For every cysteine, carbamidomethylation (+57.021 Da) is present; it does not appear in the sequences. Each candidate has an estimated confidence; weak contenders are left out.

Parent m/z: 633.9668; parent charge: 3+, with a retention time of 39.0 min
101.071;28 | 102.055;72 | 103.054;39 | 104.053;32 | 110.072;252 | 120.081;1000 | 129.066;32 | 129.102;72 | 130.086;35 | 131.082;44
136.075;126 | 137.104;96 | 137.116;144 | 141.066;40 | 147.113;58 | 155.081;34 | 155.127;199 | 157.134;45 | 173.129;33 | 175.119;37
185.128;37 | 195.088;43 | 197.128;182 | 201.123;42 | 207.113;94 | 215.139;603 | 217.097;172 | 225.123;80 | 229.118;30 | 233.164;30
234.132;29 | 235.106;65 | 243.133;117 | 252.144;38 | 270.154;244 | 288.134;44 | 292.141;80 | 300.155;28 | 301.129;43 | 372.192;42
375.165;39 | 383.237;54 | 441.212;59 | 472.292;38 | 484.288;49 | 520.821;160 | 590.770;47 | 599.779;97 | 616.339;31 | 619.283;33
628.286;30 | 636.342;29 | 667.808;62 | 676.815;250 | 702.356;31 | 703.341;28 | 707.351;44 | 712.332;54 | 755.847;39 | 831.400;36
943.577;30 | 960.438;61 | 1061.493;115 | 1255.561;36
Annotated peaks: 155.127 y1 +K(+8.01) | 270.154 y2 +D | 383.237 y3 +I | 484.288 y4 +T | 831.400 y7 +ESM | 960.438 y8 +E | 1061.493 y9 +T | 1255.561 y11 +GH | 628.286 y11^2+ | 676.815 y12^2+ +P | 712.332 y13^2+ +A | 755.847 y14^2+ +S | 243.133 b2 +EL | 702.356 b7 | 599.779 b11^2+ | 137.116 y1-H2O | 252.144 y2-H2O | 234.132 y4-NH3^2+ | 619.283 y11-H2O^2+ | 667.808 y12-H2O^2+ | 703.341 y13-H2O^2+ | 225.123 b2-H2O | 372.192 b3-H2O | 590.770 b11-H2O^2+ | 102.055 a1 | 215.139 a2 | 155.081 int PG | 195.088 int GH | 201.123 int ID-CO | 207.113 int FS-CO | 217.097 int FS-H2O | 229.118 int ID | 235.106 int FS | 292.141 int PGH | 104.053 imm M | 110.072 imm H | 120.081 imm F
Likeliest peptide: ELFSAPGHTEESMTIDK(+8.01) (firm)
Modifications: a heavy SILAC label on K17
Chemical formula: C75[13C]6H126N18[15N]2O30S
Theoretical neutral mass: 1898.8811 Da
Precursor error: -1.4 ppm
Share of listed intensity explained: 75%
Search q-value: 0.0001
Protein match: Proliferation marker protein Ki-67 (MKI67, P46013)
Protein's organism: Homo sapiens

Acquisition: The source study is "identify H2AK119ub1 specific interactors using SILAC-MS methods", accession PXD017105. The biological material was derived from Homo sapiens. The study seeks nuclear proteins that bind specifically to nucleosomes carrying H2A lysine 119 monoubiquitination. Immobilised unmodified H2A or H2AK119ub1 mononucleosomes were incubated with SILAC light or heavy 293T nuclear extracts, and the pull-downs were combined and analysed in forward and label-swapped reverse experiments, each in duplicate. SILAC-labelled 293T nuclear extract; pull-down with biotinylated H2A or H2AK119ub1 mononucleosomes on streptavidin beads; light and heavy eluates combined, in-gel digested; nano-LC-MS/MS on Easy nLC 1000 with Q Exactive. Conditions of this sample: strain: HEK293T; material: nuclear extract pull-down; extract: mononucleosome pull-down, in-gel digest; bait: H2AK119ub1 mononucleosome and unmodified H2A mononucleosome mixed. The peptides result from digestion with trypsin. MS/MS on Q Exactive, fragmentation by HCD.